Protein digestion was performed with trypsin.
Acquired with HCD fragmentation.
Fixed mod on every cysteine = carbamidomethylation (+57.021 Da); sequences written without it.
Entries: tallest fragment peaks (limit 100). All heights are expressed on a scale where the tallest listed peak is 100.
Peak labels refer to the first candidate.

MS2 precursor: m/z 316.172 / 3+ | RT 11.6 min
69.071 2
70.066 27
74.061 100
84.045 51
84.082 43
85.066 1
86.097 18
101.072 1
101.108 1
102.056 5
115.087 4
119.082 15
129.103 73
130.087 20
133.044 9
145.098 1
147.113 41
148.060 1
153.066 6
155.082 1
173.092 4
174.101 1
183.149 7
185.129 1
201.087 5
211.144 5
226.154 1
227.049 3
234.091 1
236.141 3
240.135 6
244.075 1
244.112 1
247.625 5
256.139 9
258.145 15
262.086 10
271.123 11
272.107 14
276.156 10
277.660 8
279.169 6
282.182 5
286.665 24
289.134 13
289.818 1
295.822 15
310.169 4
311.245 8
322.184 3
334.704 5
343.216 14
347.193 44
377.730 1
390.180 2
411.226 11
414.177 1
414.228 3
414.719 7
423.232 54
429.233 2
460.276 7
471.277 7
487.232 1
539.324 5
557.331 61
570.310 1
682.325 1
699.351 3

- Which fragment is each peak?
  70.066 (immonium P) | 74.061 (y(1)++) | 84.045 (immonium E-H2O) | 84.082 (immonium K-NH3) | 86.097 (immonium L/I) | 101.108 (immonium K) | 102.056 (immonium E) | 129.103 (y(1)-H2O) | 130.087 (y(1)-NH3) | 133.044 (immonium C(cam)) | 147.113 (y(1)) | 173.092 (int. AE-CO) | 174.101 (y(3)++) | 183.149 (int. PI-CO) | 185.129 (int. IA) | 201.087 (int. AE) | 211.144 (int. PI) | 226.154 (int. KP) | 234.091 (a(2)) | 244.075 (b(2)-H2O) | 258.145 (y(2)-H2O) | 262.086 (b(2)) | 276.156 (y(2)) | 279.169 (y(5)++) | 282.182 (int. PIA) | 289.134 (int. CK) | 310.169 (precursor-H2O+++) | 334.704 (y(6)-NH3++) | 343.216 (y(6)++) | 347.193 (y(3)) | 390.180 (b(3)) | 411.226 (int. PIAE) | 414.228 (y(7)-H2O++) | 414.719 (y(7)-NH3++) | 423.232 (y(7)++) | 460.276 (y(4)) | 487.232 (b(4)) | 539.324 (y(5)-H2O) | 557.331 (y(5))

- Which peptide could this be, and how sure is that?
  TCKPIAEK
Match probability: 99%

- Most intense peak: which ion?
  Ion: y(1)++. m/z: 74.061. Corresponds to the last residue (K), charge 2+.

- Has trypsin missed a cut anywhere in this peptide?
  No, none.

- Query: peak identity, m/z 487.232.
  The m/z 487.232 peak is b(4), meaning the first 4 residues (TCKP), charge 1+.